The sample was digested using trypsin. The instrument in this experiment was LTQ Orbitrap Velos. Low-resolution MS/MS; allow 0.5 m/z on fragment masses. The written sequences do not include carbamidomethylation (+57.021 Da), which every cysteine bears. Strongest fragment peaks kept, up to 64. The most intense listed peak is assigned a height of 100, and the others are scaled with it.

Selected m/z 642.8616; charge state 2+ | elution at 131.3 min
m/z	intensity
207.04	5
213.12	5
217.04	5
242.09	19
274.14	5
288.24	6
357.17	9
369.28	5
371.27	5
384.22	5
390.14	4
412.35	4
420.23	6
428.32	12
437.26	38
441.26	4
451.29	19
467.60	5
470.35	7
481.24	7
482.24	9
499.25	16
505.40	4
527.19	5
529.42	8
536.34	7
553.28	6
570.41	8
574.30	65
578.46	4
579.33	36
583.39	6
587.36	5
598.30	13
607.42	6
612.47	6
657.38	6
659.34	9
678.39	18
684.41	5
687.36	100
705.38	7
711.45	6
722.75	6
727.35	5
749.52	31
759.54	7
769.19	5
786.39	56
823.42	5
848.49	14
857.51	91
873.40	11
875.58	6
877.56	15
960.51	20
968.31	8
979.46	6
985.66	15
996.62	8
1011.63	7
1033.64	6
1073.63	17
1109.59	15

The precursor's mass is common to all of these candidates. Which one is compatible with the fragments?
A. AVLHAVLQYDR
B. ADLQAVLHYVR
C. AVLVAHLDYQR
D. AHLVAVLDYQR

The answer is B.

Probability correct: 0.99
Ion assignments:
y2: 274.14
y3: 437.26
y4: 574.30
y5: 687.36
y6: 786.39
y7: 857.51
y8: 985.66
y10^2+: 607.42
b4: 428.32
b5: 499.25
b6: 598.30
b7: 711.45
b8: 848.49
b9: 1011.63
y3-NH3: 420.23
b5-H2O: 481.24
b5-NH3: 482.24